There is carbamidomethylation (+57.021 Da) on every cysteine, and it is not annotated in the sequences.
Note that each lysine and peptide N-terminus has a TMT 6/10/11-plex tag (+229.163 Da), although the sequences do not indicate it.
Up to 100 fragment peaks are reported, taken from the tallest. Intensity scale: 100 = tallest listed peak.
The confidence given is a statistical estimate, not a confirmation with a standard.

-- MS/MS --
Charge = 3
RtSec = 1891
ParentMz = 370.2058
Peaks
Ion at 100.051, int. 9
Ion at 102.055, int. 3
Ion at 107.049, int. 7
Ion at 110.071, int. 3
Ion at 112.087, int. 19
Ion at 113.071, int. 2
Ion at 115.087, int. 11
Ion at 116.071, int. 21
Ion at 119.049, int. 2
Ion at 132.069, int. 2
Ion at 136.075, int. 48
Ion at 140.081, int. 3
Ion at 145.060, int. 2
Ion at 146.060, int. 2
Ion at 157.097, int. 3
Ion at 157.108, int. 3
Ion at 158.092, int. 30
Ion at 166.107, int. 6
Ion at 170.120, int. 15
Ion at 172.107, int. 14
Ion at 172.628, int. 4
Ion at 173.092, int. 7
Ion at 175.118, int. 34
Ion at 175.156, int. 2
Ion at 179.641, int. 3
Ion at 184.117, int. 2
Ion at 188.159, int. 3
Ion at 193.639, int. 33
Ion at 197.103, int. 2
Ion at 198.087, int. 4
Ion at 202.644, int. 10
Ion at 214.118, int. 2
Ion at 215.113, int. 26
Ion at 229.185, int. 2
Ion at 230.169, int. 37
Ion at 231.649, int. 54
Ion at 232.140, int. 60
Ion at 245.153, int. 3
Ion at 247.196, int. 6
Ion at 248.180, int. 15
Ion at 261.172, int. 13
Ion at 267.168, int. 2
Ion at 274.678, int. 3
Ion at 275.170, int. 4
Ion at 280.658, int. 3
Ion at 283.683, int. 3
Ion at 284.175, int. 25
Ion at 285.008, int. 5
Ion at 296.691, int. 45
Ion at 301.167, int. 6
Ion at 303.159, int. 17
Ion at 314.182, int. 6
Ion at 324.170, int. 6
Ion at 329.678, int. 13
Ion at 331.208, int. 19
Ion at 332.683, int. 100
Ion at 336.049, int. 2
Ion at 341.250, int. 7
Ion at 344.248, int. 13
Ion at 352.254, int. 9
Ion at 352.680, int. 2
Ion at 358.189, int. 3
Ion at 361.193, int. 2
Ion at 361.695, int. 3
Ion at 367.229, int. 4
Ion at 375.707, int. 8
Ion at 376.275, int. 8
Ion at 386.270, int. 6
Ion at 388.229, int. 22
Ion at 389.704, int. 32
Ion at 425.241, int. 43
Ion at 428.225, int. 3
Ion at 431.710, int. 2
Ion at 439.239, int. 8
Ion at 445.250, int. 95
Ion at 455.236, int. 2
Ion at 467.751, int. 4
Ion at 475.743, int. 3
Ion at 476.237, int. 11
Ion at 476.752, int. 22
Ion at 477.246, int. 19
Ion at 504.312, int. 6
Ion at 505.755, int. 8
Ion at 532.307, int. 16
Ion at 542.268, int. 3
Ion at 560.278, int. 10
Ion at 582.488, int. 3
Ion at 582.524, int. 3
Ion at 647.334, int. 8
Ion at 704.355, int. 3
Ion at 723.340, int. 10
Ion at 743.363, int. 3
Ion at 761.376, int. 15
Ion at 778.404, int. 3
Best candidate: RYN[+0.9840]GGVGR
Confidence: almost certain, 99%
Not ruled out: none found
Modified residues: deamidation on N3
Calculated mass: 1107.5988 Da
Precursor error: -2.9 ppm
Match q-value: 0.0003
Source protein: Large ribosomal subunit protein uL22 (Rpl17, Q9CPR4)
Neutral mass: 1107.596 Da
Peak annotations: 175.118 is y1 +R, 232.140 is y2 +G, 331.208 is y3 +V, 166.107 is y3^2, 388.229 is y4 +G, 445.250 is y5 +G, 560.278 is y6 +N[+0.9840], 723.340 is y7 +Y, 386.270 is b1 +R, 193.639 is b1^2, 275.170 is b2^2 +Y, 332.683 is b3^2 +N[+0.9840], 361.193 is b4^2 +G, 778.404 is b5 +G, 389.704 is b5^2, 439.239 is b6^2 +V, 467.751 is b7^2 +G, 157.108 is y1-H2O, 158.092 is y1-NH3, 215.113 is y2-NH3, 314.182 is y3-NH3, 428.225 is y5-NH3, 532.307 is b2-NH3, 647.334 is b3-NH3, 324.170 is b3-NH3^2, 704.355 is b4-NH3, 352.680 is b4-NH3^2, 761.376 is b5-NH3, 157.097 is int GV, 214.118 is int GGV, 112.087 is Imm-R-NH3, 136.075 is Imm-Y, 230.169 is cleaved tag

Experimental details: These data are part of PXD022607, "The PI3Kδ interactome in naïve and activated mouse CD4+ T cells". Sample: Mus musculus. The sample: material: CD4+ T cell blasts; extract: streptavidin affinity purification; mixed: p110δ-AviTag vs control pull-down, unstimulated vs TCR-stimulated. The digesting enzyme was trypsin. Instrument = Q Exactive Plus; fragmentation = HCD.